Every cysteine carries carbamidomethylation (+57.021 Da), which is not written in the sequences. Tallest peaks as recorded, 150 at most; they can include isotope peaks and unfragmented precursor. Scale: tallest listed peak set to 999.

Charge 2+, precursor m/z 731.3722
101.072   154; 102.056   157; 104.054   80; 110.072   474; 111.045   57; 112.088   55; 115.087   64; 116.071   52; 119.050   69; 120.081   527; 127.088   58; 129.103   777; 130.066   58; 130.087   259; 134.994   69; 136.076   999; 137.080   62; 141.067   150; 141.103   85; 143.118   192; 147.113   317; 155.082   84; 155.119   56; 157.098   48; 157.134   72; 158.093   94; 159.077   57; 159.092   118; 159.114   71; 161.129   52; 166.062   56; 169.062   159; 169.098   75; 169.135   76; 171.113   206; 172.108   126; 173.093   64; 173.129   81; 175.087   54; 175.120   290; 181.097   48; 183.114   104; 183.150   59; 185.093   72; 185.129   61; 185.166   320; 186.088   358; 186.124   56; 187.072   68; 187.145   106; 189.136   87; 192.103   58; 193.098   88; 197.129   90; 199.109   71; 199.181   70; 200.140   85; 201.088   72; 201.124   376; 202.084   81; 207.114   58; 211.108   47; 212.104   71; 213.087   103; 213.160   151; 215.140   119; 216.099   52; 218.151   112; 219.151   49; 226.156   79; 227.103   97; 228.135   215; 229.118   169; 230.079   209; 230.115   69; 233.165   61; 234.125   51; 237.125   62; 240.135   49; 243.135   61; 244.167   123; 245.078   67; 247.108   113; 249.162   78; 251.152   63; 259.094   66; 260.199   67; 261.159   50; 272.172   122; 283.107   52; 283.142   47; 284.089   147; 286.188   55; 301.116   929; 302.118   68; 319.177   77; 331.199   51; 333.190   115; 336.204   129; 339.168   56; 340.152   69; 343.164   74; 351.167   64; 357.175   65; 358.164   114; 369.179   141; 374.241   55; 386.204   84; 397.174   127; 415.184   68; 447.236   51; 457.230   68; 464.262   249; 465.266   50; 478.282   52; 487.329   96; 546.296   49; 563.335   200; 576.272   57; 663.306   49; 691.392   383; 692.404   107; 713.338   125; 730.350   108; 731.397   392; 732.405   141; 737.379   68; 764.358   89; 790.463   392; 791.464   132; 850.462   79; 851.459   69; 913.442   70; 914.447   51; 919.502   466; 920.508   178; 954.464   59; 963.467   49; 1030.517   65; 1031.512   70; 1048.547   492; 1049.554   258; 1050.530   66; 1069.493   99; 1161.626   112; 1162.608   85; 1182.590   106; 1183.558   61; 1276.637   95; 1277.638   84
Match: ANDLEEVQVQFR(me) (0.85)
Molecular formula: C63H100N18O22; Explained intensity: 33%; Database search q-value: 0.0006; Protein's organism: Kuenenia stuttgartiensis; Precursor neutral mass: 1460.730 Da; Order taken from the database: A1-N2
Interpreted peaks:
301.116  b3
120.081  F immonium
1048.547  y8
919.502  y7
790.463  y6
691.392  y5
186.088  b2
1049.554  y8 iso1
464.262  y3
563.335  y4
920.508  y7 iso1
169.062  b2-NH3
102.056  E immonium
101.072  Q immonium
284.089  b3-NH3
791.464  y6 iso1
336.204  y2
397.174  b4-NH3
172.108  y1-NH3
358.164  int. DLE
1161.626  y9
158.093  a2
189.136  y1
319.177  y2-NH3
343.164  int. NDL
1031.512  y8-NH3
340.152  int. DLE-H2O
302.118  b3 iso1
283.107  b3-H2O
447.236  y3-NH3
465.266  y3 iso1

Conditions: The study covers Candidatus Kuenenia stuttgartensis and Candidatus Brocadia sapporoensis. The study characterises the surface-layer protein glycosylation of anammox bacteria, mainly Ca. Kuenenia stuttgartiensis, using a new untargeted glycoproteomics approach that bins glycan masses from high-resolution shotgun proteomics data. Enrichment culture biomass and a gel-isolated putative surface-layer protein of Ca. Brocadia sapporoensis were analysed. Proteolytic enzyme: trypsin. Instrument: Q Exactive, HCD.